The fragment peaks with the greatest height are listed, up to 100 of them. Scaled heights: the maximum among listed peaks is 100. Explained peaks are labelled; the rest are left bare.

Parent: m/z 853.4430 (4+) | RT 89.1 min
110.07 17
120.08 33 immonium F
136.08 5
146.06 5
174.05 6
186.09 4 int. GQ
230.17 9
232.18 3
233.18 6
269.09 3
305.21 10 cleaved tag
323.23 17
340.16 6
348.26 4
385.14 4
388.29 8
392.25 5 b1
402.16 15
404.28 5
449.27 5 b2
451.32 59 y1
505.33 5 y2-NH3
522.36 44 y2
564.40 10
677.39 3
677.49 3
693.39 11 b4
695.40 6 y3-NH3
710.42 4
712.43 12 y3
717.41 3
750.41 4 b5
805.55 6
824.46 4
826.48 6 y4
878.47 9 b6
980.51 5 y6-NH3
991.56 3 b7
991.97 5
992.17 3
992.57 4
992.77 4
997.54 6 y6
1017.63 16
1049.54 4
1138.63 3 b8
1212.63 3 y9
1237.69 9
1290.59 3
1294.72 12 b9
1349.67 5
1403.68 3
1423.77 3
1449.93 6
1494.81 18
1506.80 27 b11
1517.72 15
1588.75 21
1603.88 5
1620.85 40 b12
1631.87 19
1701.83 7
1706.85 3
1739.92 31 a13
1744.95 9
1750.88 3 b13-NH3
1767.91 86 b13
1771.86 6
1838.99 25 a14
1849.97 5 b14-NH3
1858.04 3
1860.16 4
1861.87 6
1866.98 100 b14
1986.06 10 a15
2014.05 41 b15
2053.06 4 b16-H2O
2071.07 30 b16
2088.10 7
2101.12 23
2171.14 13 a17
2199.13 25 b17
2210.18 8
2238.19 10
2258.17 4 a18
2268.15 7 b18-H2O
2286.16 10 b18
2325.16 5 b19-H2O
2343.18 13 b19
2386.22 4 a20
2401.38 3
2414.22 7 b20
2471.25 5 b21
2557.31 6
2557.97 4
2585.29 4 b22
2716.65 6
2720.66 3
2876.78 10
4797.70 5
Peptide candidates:
* (+304.21)-SGPFGQIFRPDNFVFGQSGAGNNW(+3.99)AK(+304.21) (probable)
Chemical formula: C143[13C]14H230N38[15N]4O43; Monoisotopic mass: 3409.7453 Da; Matched intensity: 64%; Backbone bonds with an ion: 23 of 25; Observed mass: 3409.743 Da; Stretches of unproven order: P3-F4, P10-D11

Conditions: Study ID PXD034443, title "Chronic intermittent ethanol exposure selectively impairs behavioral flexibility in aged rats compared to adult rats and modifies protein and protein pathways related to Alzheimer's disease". Taxonomy: Rattus norvegicus. Sample details: material: hippocampus; time: aged (70 weeks old at start); tmt mix: ethanol gavage and water gavage rats; fraction: 22. Enzymatic digestion was performed using trypsin. Which instrument? Q Exactive HF.